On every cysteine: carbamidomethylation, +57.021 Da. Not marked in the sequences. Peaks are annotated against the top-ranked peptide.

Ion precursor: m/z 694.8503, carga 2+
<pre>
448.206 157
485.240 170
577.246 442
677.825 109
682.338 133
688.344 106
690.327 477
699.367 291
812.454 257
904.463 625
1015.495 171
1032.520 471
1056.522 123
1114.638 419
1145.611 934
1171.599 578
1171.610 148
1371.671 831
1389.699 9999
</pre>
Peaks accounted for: y4 at 448.206 | y5 at 577.246 | y6 at 690.327 | y7 at 904.463 | y8 at 1032.520 | y9 at 1145.611 | b4 at 485.240 | b5 at 699.367 | b6 at 812.454 | b8 at 1056.522 | y8-NH3 at 1015.495 | b5-NH3 at 682.338
Putative IDs:
  NELQK(hib)LEDDAK - high
Calculated mass: 1387.6831 Da | Precursor error: +2.1 ppm | Share of listed intensity explained: 26% | From protein: Cytoplasmic dynein 1 heavy chain 1 (Dync1h1, Q9JHU4) | Species: Mus musculus | Observed mass: 1387.686 Da | Stretches of unproven order: N1-E2, D9-K11

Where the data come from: Origin (species): Mus musculus. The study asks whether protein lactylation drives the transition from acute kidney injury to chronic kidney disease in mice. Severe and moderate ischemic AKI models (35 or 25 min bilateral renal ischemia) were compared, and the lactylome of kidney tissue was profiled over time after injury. Conditions of this sample: material: kidney. Proteolysis: trypsin. The instrument was timsTOF Pro. Note that fragments of known charge are reported as if singly charged.